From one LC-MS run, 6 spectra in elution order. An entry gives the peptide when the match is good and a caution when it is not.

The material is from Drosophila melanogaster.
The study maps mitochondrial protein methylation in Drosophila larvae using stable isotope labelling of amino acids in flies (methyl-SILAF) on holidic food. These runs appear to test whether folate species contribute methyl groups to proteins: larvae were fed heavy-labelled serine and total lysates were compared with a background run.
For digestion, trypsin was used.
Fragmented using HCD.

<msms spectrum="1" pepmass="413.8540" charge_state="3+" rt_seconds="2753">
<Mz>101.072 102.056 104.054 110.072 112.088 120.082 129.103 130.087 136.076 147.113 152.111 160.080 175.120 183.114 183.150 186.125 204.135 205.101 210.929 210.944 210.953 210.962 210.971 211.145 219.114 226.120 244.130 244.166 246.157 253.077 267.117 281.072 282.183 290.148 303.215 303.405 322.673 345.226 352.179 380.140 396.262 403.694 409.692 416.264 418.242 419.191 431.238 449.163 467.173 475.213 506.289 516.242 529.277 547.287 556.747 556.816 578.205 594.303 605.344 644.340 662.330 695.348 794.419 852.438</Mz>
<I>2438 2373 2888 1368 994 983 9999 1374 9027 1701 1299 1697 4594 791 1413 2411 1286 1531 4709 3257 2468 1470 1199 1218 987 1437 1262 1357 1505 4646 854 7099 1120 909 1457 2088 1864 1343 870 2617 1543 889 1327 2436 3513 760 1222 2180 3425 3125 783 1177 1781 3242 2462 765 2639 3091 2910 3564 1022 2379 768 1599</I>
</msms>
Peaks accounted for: {"y1": 147.113, "y2": 303.215, "y2^2+": 152.111, "y3": 418.242, "y4": 547.287, "y5": 644.340, "y5^2+": 322.673, "b2": 281.072, "b3": 380.140, "b4": 467.173, "y1-18": 129.103, "y1-17": 130.087, "y4-18": 529.277, "b4-18": 449.163, "b5-18": 578.205, "a2": 253.077, "imm. E": 102.056, "imm. H": 110.072, "imm. R-17": 112.088}
Candidates:
  C[Pyro-carbamidomethyl]HVSEPEDRK | 75%
  another sequence or form | 25%
Neutral mass: 1238.540 Da

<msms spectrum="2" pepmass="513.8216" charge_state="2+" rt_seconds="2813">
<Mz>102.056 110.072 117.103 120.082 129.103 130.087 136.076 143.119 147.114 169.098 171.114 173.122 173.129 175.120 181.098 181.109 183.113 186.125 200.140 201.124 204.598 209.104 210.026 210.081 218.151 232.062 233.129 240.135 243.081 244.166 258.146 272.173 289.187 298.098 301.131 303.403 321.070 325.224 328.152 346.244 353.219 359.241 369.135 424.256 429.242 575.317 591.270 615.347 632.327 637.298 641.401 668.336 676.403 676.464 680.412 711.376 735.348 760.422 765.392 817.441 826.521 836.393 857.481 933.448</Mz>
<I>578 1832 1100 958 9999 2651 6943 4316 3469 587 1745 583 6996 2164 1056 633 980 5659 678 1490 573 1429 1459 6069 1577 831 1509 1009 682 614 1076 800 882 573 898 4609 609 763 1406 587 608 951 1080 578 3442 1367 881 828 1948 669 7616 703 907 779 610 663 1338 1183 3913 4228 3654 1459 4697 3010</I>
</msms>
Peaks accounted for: {"y1": 147.114, "y2": 218.151, "y3": 289.187, "y7": 641.401, "y9": 826.521, "b2": 201.124, "b3": 258.146, "y1-18": 129.103, "y1-17": 130.087, "y2-18": 200.140, "b2-18": 183.113, "b3-18": 240.135, "a2": 173.129, "PAAI internal": 353.219, "PAAIA internal": 424.256}
Candidates:
  TVGKPAAIAAK | 99%
Intensity explained: 33%
Neutral mass: 1025.629 Da

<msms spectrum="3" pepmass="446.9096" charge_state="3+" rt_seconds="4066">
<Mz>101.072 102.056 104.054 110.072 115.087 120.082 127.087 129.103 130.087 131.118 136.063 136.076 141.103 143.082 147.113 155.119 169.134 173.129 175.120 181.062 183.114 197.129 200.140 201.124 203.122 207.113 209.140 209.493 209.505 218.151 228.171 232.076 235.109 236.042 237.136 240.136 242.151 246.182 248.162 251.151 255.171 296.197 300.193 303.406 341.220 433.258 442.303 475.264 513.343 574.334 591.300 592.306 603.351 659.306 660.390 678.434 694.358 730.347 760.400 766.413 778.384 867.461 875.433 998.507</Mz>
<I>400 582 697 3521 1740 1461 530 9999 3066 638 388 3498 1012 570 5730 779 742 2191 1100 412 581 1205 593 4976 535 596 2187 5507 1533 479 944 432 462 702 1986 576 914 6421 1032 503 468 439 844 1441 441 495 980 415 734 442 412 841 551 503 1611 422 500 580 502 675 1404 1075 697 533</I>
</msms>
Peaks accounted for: {"y1": 147.113, "y5": 603.351, "y6": 766.413, "y7": 867.461, "y8": 998.507, "b2": 242.151, "b3": 341.220, "y1-18": 129.103, "y1-17": 130.087, "imm. Q": 101.072, "imm. E": 102.056, "imm. M": 104.054, "imm. Y": 136.076}
Candidates:
  IQVMTYEQAKK | 98%
Intensity explained: 32%
Organism: Drosophila melanogaster
Neutral mass: 1337.707 Da

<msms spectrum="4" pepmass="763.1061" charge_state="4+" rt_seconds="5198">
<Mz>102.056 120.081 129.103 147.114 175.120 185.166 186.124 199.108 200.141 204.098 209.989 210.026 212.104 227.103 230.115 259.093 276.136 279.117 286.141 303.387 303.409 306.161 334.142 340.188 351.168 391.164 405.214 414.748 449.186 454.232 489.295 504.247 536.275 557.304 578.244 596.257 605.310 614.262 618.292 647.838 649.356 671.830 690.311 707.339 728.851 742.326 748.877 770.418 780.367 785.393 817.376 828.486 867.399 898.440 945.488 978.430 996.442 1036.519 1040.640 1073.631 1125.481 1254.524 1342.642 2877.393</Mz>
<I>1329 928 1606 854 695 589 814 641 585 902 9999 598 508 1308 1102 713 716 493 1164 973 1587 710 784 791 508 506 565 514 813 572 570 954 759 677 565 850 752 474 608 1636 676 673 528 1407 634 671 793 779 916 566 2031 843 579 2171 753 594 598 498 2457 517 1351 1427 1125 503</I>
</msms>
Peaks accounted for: {"y1": 175.120, "y2": 306.161, "y5": 605.310, "y8": 945.488, "y12": 1342.642, "y12^2+": 671.830, "y13^2+": 728.851, "y14^2+": 785.393, "y16^2+": 898.440, "b7": 780.367, "b8": 867.399, "b9": 996.442, "b10": 1125.481, "b11": 1254.524, "b9-18": 978.430, "a2": 186.124, "DLG internal": 286.141, "PEI internal": 340.188, "PEIN internal": 454.232, "imm. E": 102.056}
Candidates:
  NVNHTVDSEEEPEINPNADKPDLGEMR | 99%
Intensity explained: 28%
Neutral mass: 3048.395 Da

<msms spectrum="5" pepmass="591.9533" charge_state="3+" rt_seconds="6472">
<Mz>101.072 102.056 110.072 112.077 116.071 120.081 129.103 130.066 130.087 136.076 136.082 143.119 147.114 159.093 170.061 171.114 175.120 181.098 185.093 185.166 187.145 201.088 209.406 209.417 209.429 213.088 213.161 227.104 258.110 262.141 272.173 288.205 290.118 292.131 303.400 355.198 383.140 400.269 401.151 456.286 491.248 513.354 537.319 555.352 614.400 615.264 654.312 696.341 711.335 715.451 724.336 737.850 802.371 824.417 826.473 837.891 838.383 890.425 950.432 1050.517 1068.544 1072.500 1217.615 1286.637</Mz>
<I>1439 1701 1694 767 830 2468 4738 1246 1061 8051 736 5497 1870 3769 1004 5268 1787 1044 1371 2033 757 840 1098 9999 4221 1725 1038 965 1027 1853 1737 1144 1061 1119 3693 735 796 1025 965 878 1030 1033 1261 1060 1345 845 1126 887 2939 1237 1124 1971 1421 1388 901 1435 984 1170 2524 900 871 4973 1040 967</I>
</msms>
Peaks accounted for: {"y1": 147.114, "y2": 262.141, "y4": 491.248, "y5": 654.312, "y6": 711.335, "y7": 824.417, "y9": 1072.500, "y11": 1286.637, "y13^2+": 737.850, "y14^2+": 802.371, "y15^2+": 837.891, "b2": 171.114, "b9": 950.432, "y1-18": 129.103, "y1-17": 130.087, "a2": 143.119, "AEG internal": 258.110, "GMT internal": 290.118, "imm. Q": 101.072, "imm. E": 102.056, "imm. Y": 136.076}
Candidates:
  VAEGMTLPELGYTQDK with a sodium ion in place of a proton (+21.982 Da); the site is not settled | 90%
Organism: Drosophila melanogaster
Neutral mass: 1772.838 Da

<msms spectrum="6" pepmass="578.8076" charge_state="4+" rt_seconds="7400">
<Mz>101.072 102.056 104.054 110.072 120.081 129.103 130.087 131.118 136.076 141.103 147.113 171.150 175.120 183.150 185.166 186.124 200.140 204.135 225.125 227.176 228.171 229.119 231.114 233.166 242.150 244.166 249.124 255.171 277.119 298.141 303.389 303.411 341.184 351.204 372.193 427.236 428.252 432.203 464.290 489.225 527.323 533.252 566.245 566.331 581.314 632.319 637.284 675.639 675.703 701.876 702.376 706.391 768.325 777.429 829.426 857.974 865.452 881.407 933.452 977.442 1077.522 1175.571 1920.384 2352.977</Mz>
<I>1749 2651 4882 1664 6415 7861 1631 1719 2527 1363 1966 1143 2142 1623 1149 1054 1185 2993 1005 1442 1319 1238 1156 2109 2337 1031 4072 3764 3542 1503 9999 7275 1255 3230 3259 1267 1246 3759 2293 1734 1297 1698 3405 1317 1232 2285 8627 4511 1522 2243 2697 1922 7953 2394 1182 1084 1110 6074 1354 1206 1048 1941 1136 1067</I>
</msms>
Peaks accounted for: {"y1": 147.113, "y2": 204.135, "y3": 351.204, "y4": 464.290, "y6": 706.391, "y7": 777.429, "b2": 228.171, "b12^2+": 701.876, "y1-18": 129.103, "y1-17": 130.087, "y2-18": 186.124, "b5-18^2+": 233.166, "imm. Q": 101.072, "imm. E": 102.056, "imm. M": 104.054, "imm. F": 120.081, "imm. Y": 136.076, "b12^2+ iso1": 702.376}
Candidates:
  KVVVGNYREDIEMANQLFGK selected as M+2 | 90%
Intensity explained: 31%
Organism: Drosophila melanogaster
Neutral mass: 2311.201 Da (M+2 peak)